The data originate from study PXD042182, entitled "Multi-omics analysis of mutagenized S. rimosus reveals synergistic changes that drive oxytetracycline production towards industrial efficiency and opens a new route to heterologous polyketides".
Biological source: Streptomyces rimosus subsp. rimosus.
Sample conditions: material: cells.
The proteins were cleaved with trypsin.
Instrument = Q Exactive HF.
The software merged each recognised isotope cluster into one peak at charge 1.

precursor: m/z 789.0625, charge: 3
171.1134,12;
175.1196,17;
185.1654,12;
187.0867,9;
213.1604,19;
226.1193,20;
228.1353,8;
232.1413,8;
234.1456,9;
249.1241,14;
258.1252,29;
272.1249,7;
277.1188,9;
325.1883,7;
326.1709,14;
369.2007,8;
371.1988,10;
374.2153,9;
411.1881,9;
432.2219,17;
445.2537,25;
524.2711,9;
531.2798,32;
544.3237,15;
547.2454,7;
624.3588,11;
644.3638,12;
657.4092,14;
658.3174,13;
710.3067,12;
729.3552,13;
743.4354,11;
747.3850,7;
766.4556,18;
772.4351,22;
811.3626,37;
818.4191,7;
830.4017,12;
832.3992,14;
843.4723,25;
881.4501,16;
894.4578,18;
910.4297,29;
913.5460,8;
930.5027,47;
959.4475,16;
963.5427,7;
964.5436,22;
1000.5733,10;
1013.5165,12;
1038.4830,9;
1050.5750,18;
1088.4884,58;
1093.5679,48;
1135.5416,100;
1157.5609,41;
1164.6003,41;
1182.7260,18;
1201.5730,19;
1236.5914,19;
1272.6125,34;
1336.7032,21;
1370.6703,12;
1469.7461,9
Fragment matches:
y1 +R: 175.12
y3 +AQ: 374.22
y4 +A: 445.25
y5 +V: 544.32
y6 +L: 657.41
y7 +D: 772.44
y8 +A: 843.47
y9 +S: 930.50
y10 +Y: 1093.57
y11 +A: 1164.60
b6: 658.32
b7 +A: 729.36
b8 +T: 830.40
b9 +E: 959.45
b10 +E: 1088.49
b11 +L: 1201.57
b12 +A: 1272.61
Suggested sequence: SRDLADATEELAYSADLVAAQR - 0.99
Elemental formula: C99H161N29O38; Precursor error: +4.2 ppm; Bonds covered: 15 of 21; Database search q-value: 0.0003; From protein: ATP synthase subunit delta (atpH, A0ABY3YYH3); Taxon: Streptomyces rimosus; Measured neutral mass: 2364.166 Da; Residues whose order the peaks leave open: S1-D6, A20-Q21